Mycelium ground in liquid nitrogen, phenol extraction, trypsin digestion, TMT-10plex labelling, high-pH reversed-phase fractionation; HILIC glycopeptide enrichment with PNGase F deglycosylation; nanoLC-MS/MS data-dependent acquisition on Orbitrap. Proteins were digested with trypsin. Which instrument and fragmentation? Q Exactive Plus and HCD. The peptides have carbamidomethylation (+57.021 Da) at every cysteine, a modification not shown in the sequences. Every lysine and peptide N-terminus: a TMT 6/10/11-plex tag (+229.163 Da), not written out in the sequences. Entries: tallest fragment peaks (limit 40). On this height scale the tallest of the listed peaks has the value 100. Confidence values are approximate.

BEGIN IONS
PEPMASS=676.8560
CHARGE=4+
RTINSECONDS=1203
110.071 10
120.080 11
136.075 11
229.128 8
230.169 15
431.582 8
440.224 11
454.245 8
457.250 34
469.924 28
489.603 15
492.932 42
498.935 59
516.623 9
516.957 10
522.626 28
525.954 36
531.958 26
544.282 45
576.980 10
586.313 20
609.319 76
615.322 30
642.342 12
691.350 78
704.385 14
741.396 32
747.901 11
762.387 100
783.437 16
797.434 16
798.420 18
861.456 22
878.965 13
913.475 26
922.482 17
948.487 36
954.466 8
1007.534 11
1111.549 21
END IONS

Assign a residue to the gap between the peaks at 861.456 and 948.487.
That is a gap of 87.031, so it matches serine (S) (residue mass 87.032).

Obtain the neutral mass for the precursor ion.
2703.395 Da [(m/z − 1.00728) × 4].

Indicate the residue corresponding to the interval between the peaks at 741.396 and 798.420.
Gap 57.024: glycine (G), residue mass 57.021.

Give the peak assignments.
y4 at 457.250; y4²⁺ at 229.128; y5 at 544.282; y6 at 691.350; y7 at 762.387; y8 at 861.456; y9 at 948.487; y10 at 1111.549; b5 at 741.396; b6 at 798.420; b8³⁺ at 431.582; b9²⁺ at 704.385; b9³⁺ at 469.924; b10²⁺ at 747.901; b10³⁺ at 498.935; b11²⁺ at 797.434; b11³⁺ at 531.958; b12²⁺ at 878.965; b12³⁺ at 586.313; b13²⁺ at 922.482; b13³⁺ at 615.322; b15²⁺ at 1007.534; y4-NH3 at 440.224; b13-H2O²⁺ at 913.475; Imm-H at 110.071; Imm-F at 120.080; Imm-Y at 136.075; intact tag at 230.169

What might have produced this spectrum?
LEGPDGHKDSVYSVAFSPNAR [99%]

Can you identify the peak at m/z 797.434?
The m/z 797.434 peak is b11²⁺, meaning the first 11 residues (LEGPDGHKDSV), charge 2+.

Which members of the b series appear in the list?
b5, b6, b8, b9, b10, b11, b12, b13 and b15.